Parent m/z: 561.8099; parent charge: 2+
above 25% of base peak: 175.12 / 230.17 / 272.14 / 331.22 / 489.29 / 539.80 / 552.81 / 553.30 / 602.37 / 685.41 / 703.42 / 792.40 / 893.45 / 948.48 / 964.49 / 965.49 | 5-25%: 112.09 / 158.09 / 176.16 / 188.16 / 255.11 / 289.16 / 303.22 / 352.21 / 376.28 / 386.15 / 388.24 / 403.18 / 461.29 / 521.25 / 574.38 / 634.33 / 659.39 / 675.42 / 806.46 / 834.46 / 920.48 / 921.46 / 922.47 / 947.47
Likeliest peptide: [TMT6plex]-TGTLTMNR - near certain
Mods: a TMT 6/10/11-plex tag on the N-terminus; Molecular formula: C43[13C]4H84N13[15N]O15S; Calculated monoisotopic mass: 1121.6066 Da; Precursor error: -1.2 ppm; Intensity explained: 65%; Backbone bonds with an ion: 7 of 7; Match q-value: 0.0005; Observed mass: 1121.605 Da; Residues the ladder does not order: none
Fragment ions: 175.12 = y(1) | 289.16 = y(2) | 521.25 = y(4) | 634.33 = y(5) | 792.40 = y(7) | 331.22 = b(1) | 388.24 = b(2) | 489.29 = b(3) | 602.37 = b(4) | 703.42 = b(5) | 834.46 = b(6) | 158.09 = y(1)-NH3 | 272.14 = y(2)-NH3 | 403.18 = y(3)-NH3 | 685.41 = b(5)-H2O | 303.22 = a(1) | 461.29 = a(3) | 574.38 = a(4) | 675.42 = a(5) | 806.46 = a(6) | 552.81 = parent-H2O^2 | 553.30 = parent-NH3^2 | 112.09 = R-NH3 immonium | 230.17 = tag ion

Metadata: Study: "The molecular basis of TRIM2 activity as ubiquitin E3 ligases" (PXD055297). Species listed for the study: Homo sapiens and Mus musculus. Recorded for this sample: method: TMT isobaric labelling, high pH reversed-phase fractionation, nanoLC-MS/MS DDA; fraction: fraction 10. Proteins were digested with trypsin. How were the ions fragmented? By HCD.